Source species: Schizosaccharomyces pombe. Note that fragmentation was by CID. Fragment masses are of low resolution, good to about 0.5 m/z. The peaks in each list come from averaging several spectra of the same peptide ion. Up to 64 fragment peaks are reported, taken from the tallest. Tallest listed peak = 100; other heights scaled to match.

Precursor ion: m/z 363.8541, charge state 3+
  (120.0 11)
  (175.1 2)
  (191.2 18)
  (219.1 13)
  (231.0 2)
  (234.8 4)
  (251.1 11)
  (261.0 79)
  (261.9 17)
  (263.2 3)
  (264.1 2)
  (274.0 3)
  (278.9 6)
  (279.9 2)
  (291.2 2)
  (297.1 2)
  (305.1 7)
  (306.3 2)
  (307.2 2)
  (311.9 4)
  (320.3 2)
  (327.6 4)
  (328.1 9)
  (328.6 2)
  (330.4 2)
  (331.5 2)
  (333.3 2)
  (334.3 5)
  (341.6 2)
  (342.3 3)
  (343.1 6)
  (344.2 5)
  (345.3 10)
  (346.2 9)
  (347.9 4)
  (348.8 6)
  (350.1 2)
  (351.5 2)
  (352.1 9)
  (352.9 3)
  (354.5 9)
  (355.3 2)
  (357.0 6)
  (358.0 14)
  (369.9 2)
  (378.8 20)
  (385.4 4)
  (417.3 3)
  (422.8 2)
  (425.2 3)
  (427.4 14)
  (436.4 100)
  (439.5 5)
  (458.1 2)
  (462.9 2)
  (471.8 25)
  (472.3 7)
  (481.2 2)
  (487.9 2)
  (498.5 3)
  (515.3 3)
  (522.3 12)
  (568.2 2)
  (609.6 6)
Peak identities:
120.0 imm. F
191.2 a(2)
219.1 b(2)
358.0 precursor-18^3
378.8 y(6)^2
425.2 y(3)
427.4 y(7)-18^2
436.4 y(7)^2
471.8 y(8)^2
481.2 b(4)
522.3 y(4)
568.2 b(5)
Candidate peptides:
  FADFSPLHR (99%)
Mods: none
Theoretical neutral mass: 1088.5403 Da
Species: Schizosaccharomyces pombe